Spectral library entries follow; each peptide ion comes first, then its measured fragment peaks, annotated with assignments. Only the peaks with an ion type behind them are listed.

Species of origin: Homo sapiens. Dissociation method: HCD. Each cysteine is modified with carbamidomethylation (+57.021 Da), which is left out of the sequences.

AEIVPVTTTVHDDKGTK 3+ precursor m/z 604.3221
129.102 (154) <y1-H2O>, 130.086 (47) <y1-NH3>, 147.113 (39) <y1>, 169.133 (481) <int(VP-CO)>, 173.092 (487) <a2>
197.128 (358) <int(VP)>, 201.087 (999) <b2>, 280.165 (50) <int(PVT-H2O)>, 286.176 (144) <a3>, 287.175 (36) <y3-H2O>
298.175 (166) <int(PVT)>, 305.181 (221) <y3>, 314.171 (642) <b3>, 415.268 (99) <y4-H2O>, 433.278 (271) <y4>
496.215 (116) <int(HDDK)>, 548.305 (139) <y5>, 592.798 (42) <y11-H2O^2>, 601.803 (225) <y11^2>, 645.319 (40) <y6-H2O>
663.332 (199) <y6>, 690.858 (128) <y13-H2O^2>, 699.864 (632) <y13^2>, 749.393 (37) <y14^2>, 782.378 (105) <y7-H2O>
800.389 (311) <y7>, 805.936 (37) <y15^2>, 899.452 (145) <y8>, 1000.510 (172) <y9>, 1101.566 (187) <y10>
1202.598 (316) <y11>
Confidence: 99%

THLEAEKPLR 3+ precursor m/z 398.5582
110.071 (188) <imm. H>, 158.092 (35) <y1-NH3>, 175.119 (226) <y1>, 183.149 (23) <int(PL-CO)>, 193.132 (125) <y3^2>
211.145 (43) <int(PL)>, 215.139 (49) <int(LE-CO)>, 221.104 (46) <b2-H2O>, 239.113 (370) <b2>, 243.134 (47) <int(LE)>
248.666 (27) <y4-NH3^2>, 251.150 (105) <int(HL)>, 257.179 (33) <y4^2>, 288.203 (122) <y2>, 334.189 (30) <b3-H2O>
352.198 (157) <b3>, 357.220 (121) <y6^2>, 364.875 (215) <y9^3>, 368.229 (30) <y3-NH3>, 385.255 (999) <y3>
412.736 (93) <y7-H2O^2>, 451.231 (35) <int(HLEA)>, 478.283 (238) <y8^2>, 481.241 (114) <b4>, 513.351 (136) <y4>
552.278 (151) <b5>, 642.396 (56) <y5>, 681.325 (51) <b6>, 713.431 (99) <y6>, 842.468 (89) <y7>
Confidence: 99%